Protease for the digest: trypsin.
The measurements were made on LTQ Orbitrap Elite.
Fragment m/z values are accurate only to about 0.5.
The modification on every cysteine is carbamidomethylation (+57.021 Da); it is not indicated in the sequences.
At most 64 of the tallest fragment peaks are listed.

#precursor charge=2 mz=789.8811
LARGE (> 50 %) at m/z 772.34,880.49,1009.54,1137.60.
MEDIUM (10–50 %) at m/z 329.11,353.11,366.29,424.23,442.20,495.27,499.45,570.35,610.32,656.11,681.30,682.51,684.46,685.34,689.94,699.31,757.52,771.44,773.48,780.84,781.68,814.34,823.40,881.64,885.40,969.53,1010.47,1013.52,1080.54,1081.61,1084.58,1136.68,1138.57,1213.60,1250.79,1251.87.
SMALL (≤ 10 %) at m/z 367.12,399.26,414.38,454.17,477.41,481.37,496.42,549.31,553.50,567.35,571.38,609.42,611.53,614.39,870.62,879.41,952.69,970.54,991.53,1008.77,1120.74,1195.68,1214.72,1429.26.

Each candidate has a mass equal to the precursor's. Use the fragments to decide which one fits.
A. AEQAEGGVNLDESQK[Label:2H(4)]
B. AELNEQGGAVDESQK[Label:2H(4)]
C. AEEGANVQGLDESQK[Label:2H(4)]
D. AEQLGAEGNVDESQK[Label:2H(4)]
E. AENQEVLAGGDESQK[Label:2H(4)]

AEQLGAEGNVDESQK[Label:2H(4)], choice D.

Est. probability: 99%
Fragment assignments:
  329.11 b3
  366.29 y3
  414.38 a4
  424.23 b4-H2O
  442.20 b4
  477.41 y4-H2O
  481.37 b5-H2O
  495.27 y4
  499.45 b5
  570.35 b6
  571.38 b6 iso1
  610.32 y5
  689.94 y13(2+)
  699.31 b7
  780.84 precursor-H2O(2+)
  823.40 y7
  870.62 b9
  880.49 y8
  881.64 y8 iso1
  969.53 b10
  970.54 b10 iso1
  991.53 y9-H2O
  1009.54 y9
  1010.47 y9 iso1
  1080.54 y10
  1081.61 y10 iso1
  1084.58 b11
  1137.60 y11
  1138.57 y11 iso1
  1195.68 b12-H2O
  1213.60 b12
  1214.72 b12 iso1
  1250.79 y12
  1251.87 y12 iso1